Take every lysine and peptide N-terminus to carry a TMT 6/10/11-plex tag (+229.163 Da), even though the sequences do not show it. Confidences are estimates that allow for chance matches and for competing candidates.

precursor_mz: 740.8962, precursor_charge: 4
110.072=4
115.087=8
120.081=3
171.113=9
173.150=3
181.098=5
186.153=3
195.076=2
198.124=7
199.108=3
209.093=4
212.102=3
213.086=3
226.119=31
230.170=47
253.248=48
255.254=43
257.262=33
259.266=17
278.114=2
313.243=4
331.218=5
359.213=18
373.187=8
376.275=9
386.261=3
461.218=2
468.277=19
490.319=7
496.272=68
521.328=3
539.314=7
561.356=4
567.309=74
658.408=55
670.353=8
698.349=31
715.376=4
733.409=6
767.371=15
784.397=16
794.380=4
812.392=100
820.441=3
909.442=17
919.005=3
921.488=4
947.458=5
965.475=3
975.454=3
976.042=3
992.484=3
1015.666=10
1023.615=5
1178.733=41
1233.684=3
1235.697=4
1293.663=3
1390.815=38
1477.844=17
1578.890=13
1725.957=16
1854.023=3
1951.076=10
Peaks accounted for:
ion	m/z
imm H	110.072
imm F	120.081
internal PT-CO	171.113
internal PT-H2O	181.098
internal PQ-CO	198.124
internal PT	199.108
internal NP	212.102
internal PD	213.086
internal PQ	226.119
whole tag	230.170
a1	331.218
b1	359.213
internal PQF	373.187
y1	376.275
a2	468.277
y2	490.319
b2	496.272
internal YK	521.328
a3	539.314
y3	561.356
b3	567.309
y4	658.408
a4	670.353
b4	698.349
internal PDYK	733.409
a5	784.397
b5-H2O	794.380
b5	812.392
b6	909.442
y12-NH3^2	919.005
y13^2	976.042
b7-H2O	992.484
y5	1015.666
y6	1178.733
y8	1390.815
y9	1477.844
y10	1578.890
y11	1725.957
y12	1854.023
y13	1951.076
Top hit: EHAMNPTPQFTSPDYKPANK, 99%
Monoisotopic mass: 2959.5471 Da
Error: +2.9 ppm
Bond coverage: 18 of 19
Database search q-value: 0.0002
Residues the ladder does not order: P13-D14

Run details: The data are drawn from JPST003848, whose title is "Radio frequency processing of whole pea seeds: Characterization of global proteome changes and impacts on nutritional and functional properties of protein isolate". Material from Lathyrus oleraceus subsp. oleraceus was analysed. Sample conditions: material: seed protein isolate. Digestion of the proteins employed trypsin. Spectrometer: Q Exactive.